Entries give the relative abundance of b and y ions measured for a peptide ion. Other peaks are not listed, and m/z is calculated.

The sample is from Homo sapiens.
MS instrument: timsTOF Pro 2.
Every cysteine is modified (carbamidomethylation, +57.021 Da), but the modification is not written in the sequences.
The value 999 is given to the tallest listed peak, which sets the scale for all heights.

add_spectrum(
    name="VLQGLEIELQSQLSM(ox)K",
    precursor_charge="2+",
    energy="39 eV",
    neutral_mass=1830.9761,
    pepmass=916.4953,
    MZ=[341.218, 381.180, 398.240, 494.264, 511.324, 622.323, 640.366, 709.355, 753.451, 837.413, 882.493, 950.498, 995.577, 1079.540, 1123.636, 1192.624, 1210.668, 1321.667, 1434.751, 1451.810, 1491.772, 1538.842, 1619.831],
    intensity=[548, 362, 872, 999, 696, 539, 754, 783, 558, 421, 392, 450, 362, 343, 255, 833, 500, 529, 696, 108, 235, 685, 127],
    annotation=["b3", "y3", "b4", "y4", "b5", "y5", "b6", "y6", "b7", "y7", "b8", "y8", "b9", "y9", "b10", "y10", "b11", "y11", "y12", "b13", "y13", "b14", "y14"]
)

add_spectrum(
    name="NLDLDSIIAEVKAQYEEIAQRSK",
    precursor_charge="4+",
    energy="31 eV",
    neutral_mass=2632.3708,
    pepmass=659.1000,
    MZ=[589.342, 658.304, 702.426, 725.886, 775.420, 831.468, 839.942, 875.460, 932.002, 1032.060, 1089.574, 1123.574, 1183.620, 1322.670],
    intensity=[704, 742, 552, 999, 771, 323, 228, 856, 999, 571, 323, 428, 485, 809],
    annotation=["y5", "b6", "y6", "y12²⁺", "y13²⁺", "y7", "y14²⁺", "y15²⁺", "y16²⁺", "y18²⁺", "y19²⁺", "y9", "b11", "y11"]
)

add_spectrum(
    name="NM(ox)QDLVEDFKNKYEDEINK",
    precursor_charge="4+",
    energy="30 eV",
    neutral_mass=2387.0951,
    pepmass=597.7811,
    MZ=[503.282, 505.171, 576.780, 618.255, 618.309, 640.828, 717.324, 739.851, 747.352, 771.875, 836.397, 885.931, 910.415, 999.986, 1038.510, 1152.553],
    intensity=[598, 704, 868, 647, 410, 688, 647, 540, 598, 655, 704, 999, 221, 442, 328, 246],
    annotation=["y4", "b4", "y9²⁺", "b5", "y5", "y10²⁺", "b6", "b12²⁺", "y6", "y12²⁺", "y13²⁺", "y14²⁺", "y7", "y16²⁺", "y8", "y9"]
)

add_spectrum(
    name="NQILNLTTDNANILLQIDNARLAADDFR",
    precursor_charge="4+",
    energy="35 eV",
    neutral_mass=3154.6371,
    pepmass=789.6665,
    MZ=[243.109, 322.187, 356.193, 437.214, 469.277, 574.794, 583.320, 632.307, 688.849, 696.404, 752.879, 797.452, 807.400, 809.421, 865.963, 898.499, 922.505, 979.526, 1013.526, 1015.045, 1072.066, 1129.580, 1148.581, 1198.606, 1230.628, 1312.649],
    intensity=[649, 162, 422, 279, 195, 292, 324, 707, 726, 661, 999, 201, 603, 324, 65, 298, 513, 506, 65, 318, 285, 460, 376, 253, 415, 71],
    annotation=["b2", "y2", "b3", "y3", "b4", "y10²⁺", "b5", "y11²⁺", "y12²⁺", "b6", "y13²⁺", "b7", "y7", "y14²⁺", "y15²⁺", "b8", "y16²⁺", "y17²⁺", "b9", "y18²⁺", "y19²⁺", "y20²⁺", "y10", "b11", "y22²⁺", "b12"]
)

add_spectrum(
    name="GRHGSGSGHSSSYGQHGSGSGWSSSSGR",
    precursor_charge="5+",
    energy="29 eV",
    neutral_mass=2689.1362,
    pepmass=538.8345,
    MZ=[319.172, 406.204, 460.708, 493.237, 495.242, 504.224, 547.740, 580.269, 624.771, 629.271, 639.296, 696.317, 721.811, 790.341, 818.852, 833.376, 962.905, 967.423, 1026.431, 1442.616],
    intensity=[343, 312, 999, 968, 453, 671, 640, 804, 476, 507, 539, 734, 437, 640, 741, 367, 367, 500, 304, 273],
    annotation=["y3", "y4", "b10²⁺", "y5", "b5", "b11²⁺", "b12²⁺", "y6", "y13²⁺", "b13²⁺", "b7", "b8", "b15²⁺", "b16²⁺", "b17²⁺", "b9", "b21²⁺", "y10", "y21²⁺", "b15"]
)

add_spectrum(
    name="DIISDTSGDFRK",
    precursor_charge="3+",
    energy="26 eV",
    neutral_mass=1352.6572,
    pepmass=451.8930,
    MZ=[355.185, 405.709, 450.282, 463.222, 506.738, 544.261, 563.280, 565.309, 622.331, 709.363, 810.410, 925.437, 1012.469, 1125.553],
    intensity=[696, 323, 999, 298, 731, 303, 432, 338, 586, 273, 358, 462, 706, 50],
    annotation=["y6²⁺", "y7²⁺", "y3", "y8²⁺", "y9²⁺", "b5", "y10²⁺", "y4", "y5", "y6", "y7", "y8", "y9", "y10"]
)

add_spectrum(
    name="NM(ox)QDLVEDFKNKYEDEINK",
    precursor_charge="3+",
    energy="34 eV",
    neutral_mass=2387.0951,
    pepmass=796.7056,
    MZ=[262.086, 374.180, 390.144, 503.282, 505.171, 714.362, 717.324, 739.851, 747.352, 821.383, 836.397, 885.904, 885.931, 910.415, 942.473, 943.417, 999.986, 1038.510, 1064.016, 1064.481, 1121.502, 1152.553],
    intensity=[529, 431, 401, 500, 979, 999, 548, 627, 304, 470, 715, 744, 617, 323, 490, 519, 803, 627, 421, 598, 98, 450],
    annotation=["b2", "y6²⁺", "b3", "y4", "b4", "y11²⁺", "b6", "b12²⁺", "y6", "b13²⁺", "y13²⁺", "b14²⁺", "y14²⁺", "y7", "y15²⁺", "b15²⁺", "y16²⁺", "y8", "y17²⁺", "b17²⁺", "b18²⁺", "y9"]
)